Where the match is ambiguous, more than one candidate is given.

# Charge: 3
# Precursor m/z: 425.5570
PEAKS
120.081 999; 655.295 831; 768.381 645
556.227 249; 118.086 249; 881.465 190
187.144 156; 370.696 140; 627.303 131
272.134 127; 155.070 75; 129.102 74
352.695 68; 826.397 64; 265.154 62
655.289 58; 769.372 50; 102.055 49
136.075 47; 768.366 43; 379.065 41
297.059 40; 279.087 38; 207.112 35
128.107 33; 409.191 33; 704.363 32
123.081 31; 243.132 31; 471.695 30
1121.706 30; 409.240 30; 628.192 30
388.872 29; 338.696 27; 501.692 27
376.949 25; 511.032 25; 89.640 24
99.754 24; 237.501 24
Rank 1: RDHM[Oxidation]VLLEFV 0.98
Formula: C57H91N15O16S; Calculated mass: 1273.6489 Da; Precursor mass error: +0.2 ppm; Intensity explained: 73%; Backbone bonds with an ion: 8 of 9; From protein: Green fluorescent protein (GFP, P42212); Location: 215-224; Protein's organism: Aequorea victoria; Observed mass: 1273.649 Da; Termini: one end was not made by the enzyme; Order not shown by the fragments: R1-D2
Peak identities:
ion	m/z
Imm-F	120.08
b5	655.30
b6	768.38
b4	556.23
y1	118.09
b7	881.47
a5	627.30
b2	272.13
y2	265.15
Imm-E	102.06
b3	409.19
int LE	243.13

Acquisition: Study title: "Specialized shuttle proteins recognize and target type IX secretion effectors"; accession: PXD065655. Organism: Flavobacterium johnsoniae. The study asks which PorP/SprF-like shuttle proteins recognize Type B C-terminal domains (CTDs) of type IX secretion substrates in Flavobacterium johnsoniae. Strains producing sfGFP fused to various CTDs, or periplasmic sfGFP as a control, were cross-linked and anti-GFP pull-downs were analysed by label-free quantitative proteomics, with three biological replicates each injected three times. Cells cross-linked with DSSO, lysed in DDM, anti-GFP agarose pull-down, short SDS-PAGE stacking, in-gel trypsin digest; nanoLC C18 50 cm, Q Exactive Plus, data-dependent top-10 HCD, label-free quantification. Recorded for this sample: strain: CJ1827 (streptomycin-resistant derivative of ATCC 17061); material: cell lysate; medium: Casitone Yeast Extract (CYE); extract: anti-GFP co-immunoprecipitation after DSSO cross-linking. Enzymatic digestion was performed using trypsin. MS/MS acquired on Q Exactive Plus. Fragment m/z values are singly charged equivalents where a charge could be assigned, and as recorded otherwise.